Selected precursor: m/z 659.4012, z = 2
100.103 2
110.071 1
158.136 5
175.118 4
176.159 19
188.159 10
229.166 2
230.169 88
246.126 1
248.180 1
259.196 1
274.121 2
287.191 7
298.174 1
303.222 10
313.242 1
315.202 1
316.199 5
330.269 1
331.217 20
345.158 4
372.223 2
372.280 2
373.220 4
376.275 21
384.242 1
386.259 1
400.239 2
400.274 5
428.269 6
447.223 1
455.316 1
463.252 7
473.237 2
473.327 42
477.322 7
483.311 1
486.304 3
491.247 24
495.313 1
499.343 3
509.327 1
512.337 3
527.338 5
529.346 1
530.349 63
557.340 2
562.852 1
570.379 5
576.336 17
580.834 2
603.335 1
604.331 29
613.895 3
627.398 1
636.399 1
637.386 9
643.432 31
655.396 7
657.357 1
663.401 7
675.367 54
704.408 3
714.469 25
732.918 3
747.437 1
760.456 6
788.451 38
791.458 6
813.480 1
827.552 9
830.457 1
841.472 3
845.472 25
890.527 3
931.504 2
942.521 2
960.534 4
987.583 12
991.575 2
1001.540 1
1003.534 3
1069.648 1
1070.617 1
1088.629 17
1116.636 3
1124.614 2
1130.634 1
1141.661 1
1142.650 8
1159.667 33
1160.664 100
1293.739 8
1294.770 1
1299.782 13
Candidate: [+229.1629]-TC[+57.0215]LALGPK[+229.1629] - 99%
Molecular formula: C53[13C]8H106N12[15N]2O15S | Matched intensity: 59% | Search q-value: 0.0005 | Protein match: Transgelin (NEMVEDRAFT_v1g161196, A7RPC0) | Organism: Nematostella vectensis | Observed mass: 1316.788 Da | Residues whose order the peaks leave open: none
Peak identities: 230.169 (intact tag); 246.126 (int(C[+57.0215]L-CO)); 274.121 (int(C[+57.0215]L)); 303.222 (a1); 331.217 (b1); 345.158 (int(C[+57.0215]LA)); 376.275 (y1); 455.316 (y2-H2O); 463.252 (a2); 473.237 (b2-H2O); 473.327 (y2); 491.247 (b2); 512.337 (y3-H2O); 530.349 (y3); 576.336 (a3); 604.331 (b3); 643.432 (y4); 657.357 (b4-H2O); 675.367 (b4); 714.469 (y5); 760.456 (a5); 788.451 (b5); 827.552 (y6); 845.472 (b6); 942.521 (b7); 987.583 (y7)

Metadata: The material is from Nematostella vectensis. The sample: material: decellularized mesoglea (extracellular matrix). The enzyme used for digestion was trypsin. MS/MS acquired on Q Exactive.